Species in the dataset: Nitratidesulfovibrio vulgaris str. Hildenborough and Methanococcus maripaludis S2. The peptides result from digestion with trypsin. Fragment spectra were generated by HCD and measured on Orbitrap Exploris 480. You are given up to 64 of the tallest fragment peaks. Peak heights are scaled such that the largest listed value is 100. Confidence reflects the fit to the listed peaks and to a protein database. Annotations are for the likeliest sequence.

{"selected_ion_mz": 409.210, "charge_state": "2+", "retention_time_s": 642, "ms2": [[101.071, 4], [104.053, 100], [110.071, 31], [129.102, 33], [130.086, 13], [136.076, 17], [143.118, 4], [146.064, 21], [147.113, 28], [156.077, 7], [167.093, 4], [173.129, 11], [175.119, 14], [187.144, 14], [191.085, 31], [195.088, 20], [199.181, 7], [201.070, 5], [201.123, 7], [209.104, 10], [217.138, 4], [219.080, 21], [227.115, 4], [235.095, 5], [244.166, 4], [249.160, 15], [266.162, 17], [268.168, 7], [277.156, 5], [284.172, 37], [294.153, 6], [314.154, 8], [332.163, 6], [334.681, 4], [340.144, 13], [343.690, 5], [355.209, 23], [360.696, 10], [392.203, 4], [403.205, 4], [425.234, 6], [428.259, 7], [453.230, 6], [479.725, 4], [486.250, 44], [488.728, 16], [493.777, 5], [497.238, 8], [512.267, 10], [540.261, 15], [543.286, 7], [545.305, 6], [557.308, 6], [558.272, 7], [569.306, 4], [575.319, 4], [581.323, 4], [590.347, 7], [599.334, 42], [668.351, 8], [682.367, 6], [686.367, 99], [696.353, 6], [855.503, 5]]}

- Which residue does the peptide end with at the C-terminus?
  K, that is, lysine.

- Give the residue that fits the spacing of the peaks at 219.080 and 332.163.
  A gap of 113.083 fits leucine or isoleucine (L/I), residue mass 113.084.

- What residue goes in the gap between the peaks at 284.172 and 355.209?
  Between the peaks lies a gap of 71.037, matching alanine (A), for which the residue mass is 71.037.

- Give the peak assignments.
  immonium M = 104.053; immonium H = 110.071; y1-H2O = 129.102; y1-NH3 = 130.086; y1 = 147.113; int(SI-CO) = 173.129; a2 = 191.085; b2-H2O = 201.070; int(SI) = 201.123; int(AH) = 209.104; b2 = 219.080; y2-H2O = 266.162; y2 = 284.172; b3-H2O = 314.154; b3 = 332.163; y6-H2O^2+ = 334.681; int(MAH) = 340.144; y6^2+ = 343.690; y3 = 355.209; int(SIMA) = 403.205; int(IMAH) = 453.230; y4 = 486.250; y5 = 599.334; y6-H2O = 668.351; y6 = 686.367

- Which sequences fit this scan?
  1. MSIMAHK | confident

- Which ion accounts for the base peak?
  Assignment for m/z 104.053: immonium M, i.e. the immonium ion of methionine.